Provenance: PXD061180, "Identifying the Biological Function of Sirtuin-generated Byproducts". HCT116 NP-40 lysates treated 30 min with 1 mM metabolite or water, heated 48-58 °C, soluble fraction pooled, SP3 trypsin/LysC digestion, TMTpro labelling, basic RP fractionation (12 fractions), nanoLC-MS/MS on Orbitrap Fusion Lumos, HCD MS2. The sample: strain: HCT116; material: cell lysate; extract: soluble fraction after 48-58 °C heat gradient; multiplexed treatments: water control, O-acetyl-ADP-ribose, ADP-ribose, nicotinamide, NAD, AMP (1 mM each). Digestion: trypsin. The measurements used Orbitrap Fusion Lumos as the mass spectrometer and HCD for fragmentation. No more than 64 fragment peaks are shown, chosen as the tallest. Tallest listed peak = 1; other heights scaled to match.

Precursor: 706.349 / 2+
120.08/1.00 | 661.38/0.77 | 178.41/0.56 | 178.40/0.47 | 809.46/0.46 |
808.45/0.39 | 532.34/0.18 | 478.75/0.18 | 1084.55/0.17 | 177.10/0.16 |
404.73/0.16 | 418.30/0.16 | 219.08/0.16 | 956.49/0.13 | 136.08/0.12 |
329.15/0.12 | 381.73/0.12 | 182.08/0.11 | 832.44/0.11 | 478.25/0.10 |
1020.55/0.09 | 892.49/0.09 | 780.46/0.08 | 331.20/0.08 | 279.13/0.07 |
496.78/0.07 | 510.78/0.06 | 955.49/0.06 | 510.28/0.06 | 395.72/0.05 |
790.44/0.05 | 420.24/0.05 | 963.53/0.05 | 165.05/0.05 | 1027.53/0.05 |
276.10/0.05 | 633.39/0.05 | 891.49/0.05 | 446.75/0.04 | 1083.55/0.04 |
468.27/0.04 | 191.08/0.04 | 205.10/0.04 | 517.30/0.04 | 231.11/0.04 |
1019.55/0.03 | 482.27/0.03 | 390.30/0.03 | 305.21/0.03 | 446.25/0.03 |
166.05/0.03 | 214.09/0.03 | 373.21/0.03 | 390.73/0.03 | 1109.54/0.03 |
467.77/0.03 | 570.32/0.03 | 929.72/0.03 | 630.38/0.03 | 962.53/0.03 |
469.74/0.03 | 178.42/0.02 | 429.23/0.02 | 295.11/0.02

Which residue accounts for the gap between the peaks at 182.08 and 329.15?
The peaks are 147.07 apart, matching phenylalanine (F) with residue mass 147.07.

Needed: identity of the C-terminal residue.
Tyrosine, Y.

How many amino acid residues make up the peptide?
The peptide has 9 residues.

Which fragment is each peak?
y1 182.08 | y2 329.15 | b1 418.30 | b2 532.34 | b3 661.38 | b4 808.45 | b5 955.49 | b7 1083.55 | b4-H2O 790.44 | b5-CH4SO 891.49 | b6-CH4SO 962.53 | b7-CH4SO 1019.55 | a1 390.30 | a3 633.39 | a4 780.46 | internal GF-CO 177.10 | internal M[+15.9949]A-CO 191.08 | internal GF 205.10 | internal M[+15.9949]A 219.08 | internal M[+15.9949]AG 276.10 | internal FM[+15.9949] 295.11 | immonium F 120.08 | immonium Y 136.08 | cleaved tag 305.21

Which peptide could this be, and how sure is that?
[+304.2071]-LNEFM[+15.9949]AGFY, probability 0.99

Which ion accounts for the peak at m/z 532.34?
The ion at m/z 532.34 is b2, corresponding to the first 2 residues (LN), charge 1+.

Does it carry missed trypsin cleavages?
No missed cleavages.

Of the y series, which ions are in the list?
y1 and y2.

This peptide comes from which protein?
Structural maintenance of chromosomes protein 4 (SMC4, Q9NTJ3), residues 1132 to 1140.